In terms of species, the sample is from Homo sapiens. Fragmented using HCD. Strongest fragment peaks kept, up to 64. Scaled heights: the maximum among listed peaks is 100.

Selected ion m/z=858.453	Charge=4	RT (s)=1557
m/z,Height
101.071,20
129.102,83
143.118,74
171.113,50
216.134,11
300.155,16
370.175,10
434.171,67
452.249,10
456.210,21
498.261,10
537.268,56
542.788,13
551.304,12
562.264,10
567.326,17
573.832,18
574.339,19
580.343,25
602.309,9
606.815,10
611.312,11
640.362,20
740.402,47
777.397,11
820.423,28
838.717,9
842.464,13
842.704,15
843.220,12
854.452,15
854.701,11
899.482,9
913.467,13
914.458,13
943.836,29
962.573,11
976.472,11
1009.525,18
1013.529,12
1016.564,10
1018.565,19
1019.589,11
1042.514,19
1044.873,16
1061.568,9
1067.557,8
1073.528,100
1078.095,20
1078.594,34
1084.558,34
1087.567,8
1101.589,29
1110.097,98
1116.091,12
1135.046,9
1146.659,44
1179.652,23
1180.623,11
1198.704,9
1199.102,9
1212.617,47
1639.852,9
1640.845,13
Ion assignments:
mz,ion
1073.528,y10
1110.097,y22++
143.118,a2
434.171,y4
537.268,y10++
171.113,b2
740.402,y22+++
1212.617,b12
1084.558,b11
1078.594,y22-CH4SO++ isotope
1101.589,y22-NH3++
943.836,y28+++
820.423,y16++
580.343,internal PSGPLK
1179.652,b24++
456.210,b5-H2O
1078.095,y22-CH4SO++
640.362,internal PAETLK
101.071,imm. Q
1009.525,y20-NH3++
567.326,internal PVGNAK
300.155,b3
542.788,b11++
1640.845,y16 isotope
1013.529,b10
976.472,y9
611.312,internal PLSNAQ
216.134,internal SK
452.249,internal PSGPL
370.175,y4-CH4SO
498.261,b10-H2O++
606.815,b12++
562.264,y5
899.482,b9
602.309,b6
1061.568,y21++
1639.852,y16
1087.567,y32+++
Ranking: {"AVESSKPLSNAQPSGPLKPVGNAKPAETLKPM(ox)GN": 0.90}
Modified residues: oxidation on M32
Explained intensity: 71%
Protein match: Myosin light chain kinase, smooth muscle (MYLK, Q15746)
Protein's organism: Homo sapiens